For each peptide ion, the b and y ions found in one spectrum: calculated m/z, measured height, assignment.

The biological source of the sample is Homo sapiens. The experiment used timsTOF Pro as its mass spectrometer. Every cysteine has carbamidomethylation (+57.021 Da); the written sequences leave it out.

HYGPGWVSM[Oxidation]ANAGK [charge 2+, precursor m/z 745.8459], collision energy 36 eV
275.171 68 y3
301.130 68 b2
358.151 41 b3
389.214 100 y4
460.251 97 y5
512.225 46 b5
607.287 54 y6
694.319 45 y7
698.305 48 b6
793.387 41 y8
797.373 46 b7
884.405 39 b8
979.467 33 y9
1031.440 40 b9
1133.541 52 y11
1190.562 39 y12
1216.520 53 b11
1353.626 32 y13

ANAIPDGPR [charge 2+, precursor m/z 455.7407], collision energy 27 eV
329.193 85 y3
444.220 76 y4
541.273 100 y5
654.357 73 y6
725.394 58 y7

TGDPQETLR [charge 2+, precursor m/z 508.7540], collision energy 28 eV
274.103 17 b3
288.203 24 y2
389.251 9 y3
518.293 17 y4
628.257 12 b6
646.352 42 y5
743.405 100 y6
858.432 15 y7
915.453 15 y8

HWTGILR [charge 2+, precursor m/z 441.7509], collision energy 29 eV
288.203 28 y2
324.146 32 b2
458.309 40 y4
559.356 66 y5
595.299 17 b5
745.436 100 y6

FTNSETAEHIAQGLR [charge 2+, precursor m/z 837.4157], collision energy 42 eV
345.224 75 y3
363.166 46 b3
450.198 45 b4
473.283 28 y4
544.320 45 y5
657.404 48 y6
680.289 11 b6
794.463 56 y7
923.506 100 y8
994.543 47 y9
1017.427 47 b9
1095.591 49 y10
1130.511 21 b10
1224.633 43 y11
1311.665 14 y12
1329.607 33 b12
1386.628 39 b13
1425.708 63 y13

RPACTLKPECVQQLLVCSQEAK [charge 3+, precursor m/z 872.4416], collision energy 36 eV
462.758 96 b8^2+
562.283 92 y5
607.294 100 b10^2+
699.361 58 b6
720.858 62 b12^2+
722.314 91 y6
821.382 35 y7
827.456 50 b7
947.505 23 b16^2+
1047.550 22 y9
1053.551 32 b9
1230.108 49 y21^2+
1235.106 44 b21^2+
1303.667 7 y11